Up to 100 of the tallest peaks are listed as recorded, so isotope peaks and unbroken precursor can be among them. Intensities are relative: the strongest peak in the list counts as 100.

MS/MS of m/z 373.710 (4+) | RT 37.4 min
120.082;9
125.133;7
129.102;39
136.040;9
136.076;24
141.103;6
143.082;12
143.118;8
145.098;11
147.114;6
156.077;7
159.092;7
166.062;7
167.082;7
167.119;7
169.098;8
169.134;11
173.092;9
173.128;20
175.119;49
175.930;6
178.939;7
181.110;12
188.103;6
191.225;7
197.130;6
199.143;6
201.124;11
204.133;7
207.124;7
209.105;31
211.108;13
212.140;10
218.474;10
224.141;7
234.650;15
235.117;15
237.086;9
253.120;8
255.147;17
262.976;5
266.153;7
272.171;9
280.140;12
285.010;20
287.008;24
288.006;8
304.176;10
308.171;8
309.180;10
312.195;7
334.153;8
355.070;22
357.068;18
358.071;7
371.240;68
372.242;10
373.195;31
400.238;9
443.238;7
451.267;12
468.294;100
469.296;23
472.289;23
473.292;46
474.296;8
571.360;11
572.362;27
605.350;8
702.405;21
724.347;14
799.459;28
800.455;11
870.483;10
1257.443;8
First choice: NTVVAHAPPHPPVR, confident, 99%
Modified residues: none; Monoisotopic mass: 1490.8106 Da; Matched intensity: 33%; Cleavages seen: 6 of 13; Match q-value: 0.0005; From protein: GPI anchored protein, putative (AFUA_4G09600, Q4WPK6); Position in protein: 72-85; Neutral mass: 1490.811 Da
Peak labels:
y1 +R	175.119
y3 +PV	371.240
y4 +P	468.294
y4^2+	234.650
y5 +H	605.350
y6 +P	702.405
y7 +P	799.459
y4-NH3	451.267
a2	188.103
int(AHA)	280.140
int(VAH)	308.171
y3 iso1	372.242
y4 iso1	469.296
y7 iso1	800.455

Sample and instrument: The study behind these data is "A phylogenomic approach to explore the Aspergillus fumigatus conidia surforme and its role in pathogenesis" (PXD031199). Digestion of the proteins employed trypsin. These spectra were measured on Q Exactive HF.